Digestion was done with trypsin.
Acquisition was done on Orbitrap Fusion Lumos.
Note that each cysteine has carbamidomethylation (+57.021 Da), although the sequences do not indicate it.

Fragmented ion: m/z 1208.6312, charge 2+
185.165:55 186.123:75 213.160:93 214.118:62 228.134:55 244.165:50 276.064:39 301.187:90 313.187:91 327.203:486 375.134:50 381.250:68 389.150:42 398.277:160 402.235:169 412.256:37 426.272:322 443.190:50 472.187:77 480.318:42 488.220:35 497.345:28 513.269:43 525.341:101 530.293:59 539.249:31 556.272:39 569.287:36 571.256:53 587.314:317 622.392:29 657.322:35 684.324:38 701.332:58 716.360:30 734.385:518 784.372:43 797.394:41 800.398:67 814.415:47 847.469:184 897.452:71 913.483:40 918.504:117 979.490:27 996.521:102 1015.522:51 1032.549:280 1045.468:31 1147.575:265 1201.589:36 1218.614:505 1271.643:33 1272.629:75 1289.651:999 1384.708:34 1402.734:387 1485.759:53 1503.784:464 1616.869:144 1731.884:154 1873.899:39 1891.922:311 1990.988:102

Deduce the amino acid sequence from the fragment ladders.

Converting the precursor at m/z 1208.6312 (2+) to neutral mass gives 2415.248 Da.

y series, C-terminal residue first, counted from water plus a proton (19.018):
y2 244.165: +225.147 = tentatively K + P, order unknown
y3 301.187: +57.022 = G
y4 402.235: +101.048 = T
y5 530.293: +128.058 = Q
y6 587.314: +57.021 = G
y7 734.385: +147.071 = F
y8 847.469: +113.084 = L/I
y9 918.504: +71.035 = A
y10 1032.549: +114.045 = N
y11 1147.575: +115.026 = D
y12 1218.614: +71.039 = A
y13 1289.651: +71.037 = A
y14 1402.734: +113.083 = L/I
y15 1503.784: +101.050 = T
y16 1616.869: +113.085 = L/I
y17 1731.884: +115.015 = D
y18 1891.922: +160.038 = C(+57.02)
y19 1990.988: +99.066 = V
Step from the last y ion to MH+: 425.27 = a gap, not read here

In the b series, reading runs from the N-terminus and begins at a proton (1.007):
b2 213.160: +212.153 = tentatively L/I + V, order unknown
b3 327.203: +114.043 = N
b4 426.272: +99.069 = V
b5 525.341: +99.069 = V
b7 800.398: +275.057 = tentatively C(+57.02) + D, order unknown
b8 913.483: +113.085 = L/I
b? 1384.708: +471.225 = a gap, not read here

What the steps support is <212.153>NVVCDLTLAADNALFGQTG<225.147>; they leave the rest open. Each L may be isoleucine.

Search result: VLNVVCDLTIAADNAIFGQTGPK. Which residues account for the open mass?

Gap 212.153 -> VL (212.152)
Gap 225.147 -> PK (225.148)
Its calculated mass is 2415.247 Da, and the precursor gives 2415.248.

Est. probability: 99%
Assignments: a2 185.165; int NV-CO 186.123; b2 213.160; int NV 214.118; int LN 228.134; y2 244.165; int CD 276.064; y3 301.187; int NVV 313.187; b3 327.203; int VCD 375.134; int CDL 389.150; a4 398.277; y4 402.235; b4 426.272; int VCDL 488.220; a5 497.345; y5-NH3 513.269; b5 525.341; y5 530.293; y6 587.314; y7 734.385; b7 800.398; y8 847.469; b8 913.483; y9 918.504; b9-H2O 996.521; y10-NH3 1015.522; y10 1032.549; y11 1147.575; y12-NH3 1201.589; y12 1218.614; y13-H2O 1271.643; y13-NH3 1272.629; y13 1289.651; b13 1384.708; y14 1402.734; y15-H2O 1485.759; y15 1503.784; y16 1616.869; y17 1731.884; y18-H2O 1873.899; y18 1891.922; y19 1990.988